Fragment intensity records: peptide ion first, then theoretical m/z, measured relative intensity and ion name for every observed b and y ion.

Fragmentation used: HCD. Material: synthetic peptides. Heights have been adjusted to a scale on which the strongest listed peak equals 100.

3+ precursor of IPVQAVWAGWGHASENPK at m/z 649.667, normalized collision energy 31
147.113 100 y(1)
211.144 37 b(2)
244.166 46 y(2)
310.213 37 b(3)
358.208 25 y(3)
391.693 57 y(7)(2+)
438.271 16 b(4)
509.308 12 b(5)
513.244 32 y(9)(2+)
541.754 47 y(10)(2+)
574.283 38 y(5)
577.273 24 y(11)(2+)
608.377 22 b(6)
645.320 29 y(6)
651.841 3 b(12)(2+)
670.313 61 y(12)(2+)
719.847 41 y(13)(2+)
755.365 45 y(14)(2+)
795.397 25 b(15)(2+)
819.395 56 y(15)(2+)
839.401 94 y(8)
852.418 18 b(16)(2+)
865.493 2 b(8)
868.929 54 y(16)(2+)
917.455 13 y(17)(2+)
922.515 2 b(9)
1025.480 8 y(9)
1082.501 67 y(10)
1153.538 57 y(11)
1339.618 43 y(12)
1438.686 3 y(13)
1509.723 2 y(14)

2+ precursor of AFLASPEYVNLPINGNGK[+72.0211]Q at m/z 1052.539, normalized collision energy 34
147.076 69 y(1)
219.113 100 b(2)
332.197 79 b(3)
347.193 73 y(2)
403.234 17 b(4)
404.214 12 y(3)
490.266 17 b(5)
575.278 14 y(5)
689.321 27 y(6)
716.361 73 b(7)
879.425 27 b(8)
899.458 99 y(8)
978.493 9 b(9)
979.505 10 b(18)(2+)
1012.542 16 y(9)

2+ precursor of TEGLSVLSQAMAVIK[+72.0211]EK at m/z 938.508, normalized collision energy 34
147.113 8 y(1)
231.098 42 b(2)
276.155 14 y(2)
288.119 99 b(3)
401.203 12 b(4)
476.271 77 y(3)
488.235 8 b(5)
587.304 9 b(6)
589.356 66 y(4)
645.360 3 y(11)(2+)
688.424 25 y(5)
700.388 5 b(7)
759.461 32 y(6)
890.502 34 y(7)
961.539 43 y(8)
986.515 4 b(10)
1089.597 23 y(9)
1176.629 100 y(10)
1289.713 78 y(11)
1388.782 21 y(12)
1475.814 32 y(13)
1588.898 2 y(14)
1645.919 4 y(15)

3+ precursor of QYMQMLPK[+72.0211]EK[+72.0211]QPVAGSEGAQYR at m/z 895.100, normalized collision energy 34
175.119 25 y(1)
292.129 6 b(2)
338.182 4 y(2)
423.170 13 b(3)
466.241 7 y(3)
551.228 6 b(4)
567.781 3 y(11)(2+)
594.299 13 y(5)
682.269 6 b(5)
723.342 4 y(6)
731.868 2 y(13)(2+)
795.353 7 b(6)
810.374 8 y(7)
867.396 32 y(8)
873.434 5 b(13)(2+)
938.433 46 y(9)
944.974 4 y(16)(2+)
1037.501 11 y(10)
1092.522 2 b(8)
1134.554 100 y(11)
1221.564 3 b(9)
1262.612 10 y(12)
1462.729 5 y(13)
1591.771 5 y(14)

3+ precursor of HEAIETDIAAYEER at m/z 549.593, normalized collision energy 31
175.119 49 y(1)
226.119 3 b(4)(2+)
267.109 23 b(2)
290.640 3 b(5)(2+)
298.637 2 y(4)(2+)
304.162 23 y(2)
338.146 14 b(3)
398.677 3 b(7)(2+)
433.204 27 y(3)
451.230 28 b(4)
455.219 5 b(8)(2+)
490.738 2 b(9)(2+)
526.256 5 b(10)(2+)
580.273 24 b(5)
596.267 68 y(4)
655.317 1 y(11)(2+)
667.305 62 y(5)
681.320 4 b(6)
738.342 82 y(6)
796.347 100 b(7)
851.426 13 y(7)
909.431 28 b(8)
966.453 4 y(8)
980.468 3 b(9)
1051.505 2 b(10)
1067.500 1 y(9)

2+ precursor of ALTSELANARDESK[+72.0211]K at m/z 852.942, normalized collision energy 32
147.113 67 y(1)
185.128 98 b(2)
286.176 34 b(3)
347.229 42 y(2)
373.208 10 b(4)
434.261 36 y(3)
502.251 28 b(5)
510.259 3 y(8)(2+)
514.280 3 b(10)(2+)
545.778 6 y(9)(2+)
563.304 24 y(4)
602.320 17 y(10)(2+)
615.335 14 b(6)
666.841 12 y(11)(2+)
678.330 15 y(5)
679.831 1 b(13)(2+)
686.372 8 b(7)
710.357 42 y(12)(2+)
760.881 100 y(13)(2+)
779.889 1 b(14)(2+)
800.415 6 b(8)
817.423 15 y(14)(2+)
834.432 19 y(6)
905.469 18 y(7)
1019.512 47 y(8)
1027.553 7 b(10)
1090.549 95 y(9)
1142.580 16 b(11)
1203.633 57 y(10)
1271.623 24 b(12)
1332.675 18 y(11)
1358.655 14 b(13)
1419.707 32 y(12)
1520.755 31 y(13)
1558.771 16 b(14)

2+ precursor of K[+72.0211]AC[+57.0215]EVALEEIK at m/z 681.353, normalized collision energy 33
147.113 62 y(1)
260.197 50 y(2)
272.160 98 b(2)
389.239 30 y(3)
401.239 16 y(7)(2+)
518.282 53 y(4)
631.366 53 y(5)
702.403 100 y(6)
801.472 71 y(7)
930.514 56 y(8)
973.466 7 b(8)

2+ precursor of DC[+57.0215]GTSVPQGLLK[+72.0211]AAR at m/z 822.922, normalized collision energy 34
175.119 4 y(1)
246.156 1 y(2)
317.193 2 y(3)
333.086 7 b(3)
513.309 4 y(9)(2+)
517.309 2 y(4)
630.393 3 y(5)
743.477 1 y(6)
800.499 5 y(7)
928.557 2 y(8)
1025.610 100 y(9)
1124.679 6 y(10)
1211.711 9 y(11)
1312.758 1 y(12)
1369.780 4 y(13)

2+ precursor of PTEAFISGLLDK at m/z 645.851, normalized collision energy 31
147.113 58 y(1)
199.108 100 b(2)
262.140 29 y(2)
328.150 42 b(3)
373.226 2 y(7)(2+)
375.224 28 y(3)
399.187 95 b(4)
446.761 4 y(8)(2+)
488.308 6 y(4)
545.329 30 y(5)
546.256 20 b(5)
632.361 74 y(6)
659.340 8 b(6)
745.445 57 y(7)
746.372 4 b(7)
892.514 61 y(8)
916.477 5 b(9)
963.551 47 y(9)
1092.594 55 y(10)
1193.641 53 y(11)

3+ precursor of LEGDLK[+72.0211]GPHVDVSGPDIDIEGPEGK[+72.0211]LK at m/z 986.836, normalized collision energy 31
147.113 42 y(1)
243.134 97 b(2)
260.197 28 y(2)
300.155 12 b(3)
415.182 42 b(4)
460.313 15 y(3)
510.261 10 b(9)(2+)
517.334 29 y(4)
528.266 25 b(5)
579.306 2 y(10)(2+)
646.377 10 y(5)
710.359 5 b(13)(2+)
728.383 22 b(6)
741.888 7 y(13)(2+)
743.430 58 y(6)
785.404 21 b(7)
800.451 93 y(7)
844.910 11 b(16)(2+)
920.962 7 y(17)(2+)
929.494 100 y(8)
958.965 15 b(18)(2+)
1042.578 35 y(9)
1087.552 8 y(20)(2+)
1116.063 2 y(21)(2+)
1118.584 18 b(10)
1216.121 12 y(22)(2+)
1221.587 20 b(23)(2+)
1270.689 3 y(11)
1332.679 6 b(12)
1358.687 4 y(25)(2+)
1419.711 2 b(13)
1626.822 3 y(15)

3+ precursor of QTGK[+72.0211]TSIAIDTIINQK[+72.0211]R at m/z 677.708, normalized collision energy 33
175.119 23 y(1)
230.114 4 b(2)
287.135 28 b(3)
309.172 2 y(4)(2+)
365.714 3 y(5)(2+)
375.235 6 y(2)
394.711 3 b(7)(2+)
430.230 9 b(8)(2+)
486.772 3 b(9)(2+)
487.251 4 b(4)
503.294 12 y(3)
588.299 4 b(5)
594.809 1 b(11)(2+)
617.337 61 y(4)
675.331 7 b(6)
730.421 100 y(5)
788.415 5 b(7)
843.505 20 y(6)
859.452 17 b(8)
944.552 22 y(7)
972.536 3 b(9)
1059.579 34 y(8)
1087.563 3 b(10)
1172.663 6 y(9)
1188.611 2 b(11)
1243.700 3 y(10)

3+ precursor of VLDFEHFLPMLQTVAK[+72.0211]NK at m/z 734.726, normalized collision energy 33
147.113 30 y(1)
213.160 11 b(2)
261.156 49 y(2)
461.272 40 y(3)
532.309 65 y(4)
631.377 43 y(5)
657.876 10 y(11)(2+)
732.425 70 y(6)
741.357 20 b(6)
860.484 37 y(7)
888.425 51 b(7)
973.568 13 y(8)
1001.509 100 b(8)
1104.608 11 y(9)
1201.661 18 y(10)
1229.602 48 b(10)
1342.686 23 b(11)